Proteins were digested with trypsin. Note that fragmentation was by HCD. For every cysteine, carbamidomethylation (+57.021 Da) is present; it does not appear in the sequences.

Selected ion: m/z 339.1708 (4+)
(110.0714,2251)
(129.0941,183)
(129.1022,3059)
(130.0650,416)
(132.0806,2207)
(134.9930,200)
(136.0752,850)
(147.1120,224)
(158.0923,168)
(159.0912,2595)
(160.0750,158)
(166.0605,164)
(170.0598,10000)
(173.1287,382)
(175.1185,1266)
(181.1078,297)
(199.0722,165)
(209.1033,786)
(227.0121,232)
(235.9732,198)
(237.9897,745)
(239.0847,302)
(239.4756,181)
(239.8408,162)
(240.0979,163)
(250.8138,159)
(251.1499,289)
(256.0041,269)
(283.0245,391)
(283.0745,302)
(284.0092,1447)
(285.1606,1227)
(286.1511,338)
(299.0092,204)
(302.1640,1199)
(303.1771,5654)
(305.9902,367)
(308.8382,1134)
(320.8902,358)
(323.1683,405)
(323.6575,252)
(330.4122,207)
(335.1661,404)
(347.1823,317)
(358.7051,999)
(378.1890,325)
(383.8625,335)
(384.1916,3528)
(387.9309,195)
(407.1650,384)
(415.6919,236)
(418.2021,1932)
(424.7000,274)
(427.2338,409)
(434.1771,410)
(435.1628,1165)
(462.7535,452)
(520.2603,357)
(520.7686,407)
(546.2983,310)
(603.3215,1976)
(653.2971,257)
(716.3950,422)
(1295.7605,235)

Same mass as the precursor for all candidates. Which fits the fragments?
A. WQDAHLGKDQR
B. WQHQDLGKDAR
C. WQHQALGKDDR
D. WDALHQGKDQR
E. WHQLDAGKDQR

Candidate A, WQDAHLGKDQR. b and y ions matched: 15 for A, 4 for B, 3 for C, 6 for D and 6 for E.

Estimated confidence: 99%
Fragment annotation: y1 = 175.1185; y2 = 303.1771; y3 = 418.2021; y4 = 546.2983; y5 = 603.3215; y5(2+) = 302.1640; y6 = 716.3950; y6(2+) = 358.7051; y6(3+) = 239.4756; y7(2+) = 427.2338; y7(3+) = 285.1606; y8(2+) = 462.7535; y8(3+) = 308.8382; y9(2+) = 520.2603; y9(3+) = 347.1823; y1-17 = 158.0923; y2-17 = 286.1511; int. AH-28 = 181.1078; int. AH = 209.1033; int. HL = 251.1499; immonium H = 110.0714; immonium W = 159.0912